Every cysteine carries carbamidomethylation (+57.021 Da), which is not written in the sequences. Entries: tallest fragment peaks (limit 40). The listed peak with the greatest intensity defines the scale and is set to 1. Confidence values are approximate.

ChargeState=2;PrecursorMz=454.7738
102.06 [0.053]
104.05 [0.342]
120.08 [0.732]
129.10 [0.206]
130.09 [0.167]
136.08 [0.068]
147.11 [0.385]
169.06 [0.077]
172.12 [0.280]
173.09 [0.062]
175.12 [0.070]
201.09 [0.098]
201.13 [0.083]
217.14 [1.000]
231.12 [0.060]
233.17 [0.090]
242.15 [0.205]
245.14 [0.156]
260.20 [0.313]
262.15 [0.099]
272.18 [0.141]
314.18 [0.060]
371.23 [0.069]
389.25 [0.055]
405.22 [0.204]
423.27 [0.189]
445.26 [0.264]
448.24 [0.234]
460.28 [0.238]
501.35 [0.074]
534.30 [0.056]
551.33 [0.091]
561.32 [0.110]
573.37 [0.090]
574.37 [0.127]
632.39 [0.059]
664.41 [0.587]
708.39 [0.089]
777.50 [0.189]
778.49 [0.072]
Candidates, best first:
#1 MILQYLK 80%
#2 MILQYIK 15%
These differ only by I and L, which have the same mass.
Matched peaks for the first candidate:
102.06 [0.053] [unassigned]
104.05 [0.342] [immonium M]
120.08 [0.732] [unassigned]
129.10 [0.206] [y1-H2O]
130.09 [0.167] [y1-NH3]
136.08 [0.068] [immonium Y]
147.11 [0.385] [y1]
169.06 [0.077] [unassigned]
172.12 [0.280] [unassigned]
173.09 [0.062] [unassigned]
175.12 [0.070] [unassigned]
201.09 [0.098] [unassigned]
201.13 [0.083] [unassigned]
217.14 [1.000] [a2]
231.12 [0.060] [unassigned]
233.17 [0.090] [unassigned]
242.15 [0.205] [int LQ]
245.14 [0.156] [b2]
260.20 [0.313] [y2]
262.15 [0.099] [unassigned]
272.18 [0.141] [unassigned]
314.18 [0.060] [unassigned]
371.23 [0.069] [unassigned]
389.25 [0.055] [y6²⁺]
405.22 [0.204] [int LQY]
423.27 [0.189] [y3]
445.26 [0.264] [unassigned]
448.24 [0.234] [unassigned]
460.28 [0.238] [unassigned]
501.35 [0.074] [unassigned]
534.30 [0.056] [y4-NH3]
551.33 [0.091] [y4]
561.32 [0.110] [unassigned]
573.37 [0.090] [unassigned]
574.37 [0.127] [unassigned]
632.39 [0.059] [unassigned]
664.41 [0.587] [y5]
708.39 [0.089] [unassigned]
777.50 [0.189] [y6]
778.49 [0.072] [unassigned]

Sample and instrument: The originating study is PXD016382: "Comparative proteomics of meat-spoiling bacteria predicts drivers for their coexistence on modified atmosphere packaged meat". Experimental condition: material: bacterial cells; medium: meat simulation medium; time: exponential growth phase. Enzymatic digestion was performed using trypsin. The fragmentation method was HCD, and the measurements were made on Q Exactive HF-X.